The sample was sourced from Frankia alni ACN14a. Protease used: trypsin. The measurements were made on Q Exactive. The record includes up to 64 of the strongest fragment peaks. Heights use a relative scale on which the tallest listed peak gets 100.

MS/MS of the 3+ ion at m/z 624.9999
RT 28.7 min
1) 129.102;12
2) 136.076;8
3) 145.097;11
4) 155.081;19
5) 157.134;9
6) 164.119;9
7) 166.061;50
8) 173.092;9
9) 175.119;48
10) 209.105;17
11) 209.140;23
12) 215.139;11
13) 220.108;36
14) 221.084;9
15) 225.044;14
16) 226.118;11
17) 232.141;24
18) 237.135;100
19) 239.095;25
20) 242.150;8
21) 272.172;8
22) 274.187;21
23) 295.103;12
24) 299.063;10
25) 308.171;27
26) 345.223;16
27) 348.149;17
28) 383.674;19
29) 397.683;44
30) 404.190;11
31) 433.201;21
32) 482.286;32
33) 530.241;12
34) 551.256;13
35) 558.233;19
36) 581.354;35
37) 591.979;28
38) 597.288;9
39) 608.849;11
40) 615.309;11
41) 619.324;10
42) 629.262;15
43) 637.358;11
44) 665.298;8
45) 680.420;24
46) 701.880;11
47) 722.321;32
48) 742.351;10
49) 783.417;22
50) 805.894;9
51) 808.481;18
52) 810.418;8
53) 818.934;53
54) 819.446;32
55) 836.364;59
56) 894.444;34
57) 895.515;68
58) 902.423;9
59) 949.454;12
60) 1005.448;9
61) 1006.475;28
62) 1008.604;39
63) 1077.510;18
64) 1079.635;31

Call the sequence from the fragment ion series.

The precursor appears at m/z 624.9999 with charge 3+; its neutral mass is 1871.978 Da.

y ions, from the C-terminus, starting at water plus a proton (19.018):
y1 175.119: +156.101 = R
y2 274.187: +99.068 = V
y3 345.223: +71.036 = A
y4 482.286: +137.063 = H
y5 581.354: +99.068 = V
y6 680.420: +99.066 = V
y7 808.481: +128.061 = Q
y8 895.515: +87.034 = S
y9 1008.604: +113.089 = L/I
y10 1079.635: +71.031 = A
From: last y ion; to: whole peptide (MH+); difference: 793.35 = residues left unassigned

Beginning at a proton (1.007), read the b ions from the N-terminus:
b2 237.135: +236.128 = a gap consistent with H + V
b3 308.171: +71.036 = A

From b 308.171, y 1079.635 and the neutral mass: 486.19 = residues left unassigned

Putting the steps together: <gap 236.128>A<gap 486.19>ALSQVVHAVR. This is not a full sequence. L = Leu or Ile.

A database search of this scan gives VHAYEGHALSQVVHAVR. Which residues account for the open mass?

236.128 = VH (calculated 236.127)
486.19 = YEGH (calculated 486.186)
Whole peptide: calculated 1871.975 Da, measured 1871.978.

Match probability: 99%
Peak identities: 175.119: y1 +R, 274.187: y2 +V, 345.223: y3 +A, 482.286: y4 +H, 581.354: y5 +V, 680.420: y6 +V, 808.481: y7 +Q, 895.515: y8 +S, 1008.604: y9 +L, 1079.635: y10 +A, 608.849: y11^2 +H, 637.358: y12^2 +G, 701.880: y13^2 +E, 783.417: y14^2 +Y, 818.934: y15^2 +A, 591.979: y16^3 +H, 237.135: b2 +VH, 308.171: b3 +A, 397.683: b7^2, 433.201: b8^2 +A, 597.288: b11^2 +LSQ, 810.418: y15-NH3^2, 209.140: a2, 619.324: prec-NH3^3, 209.105: internal HA, 136.076: imm(Y)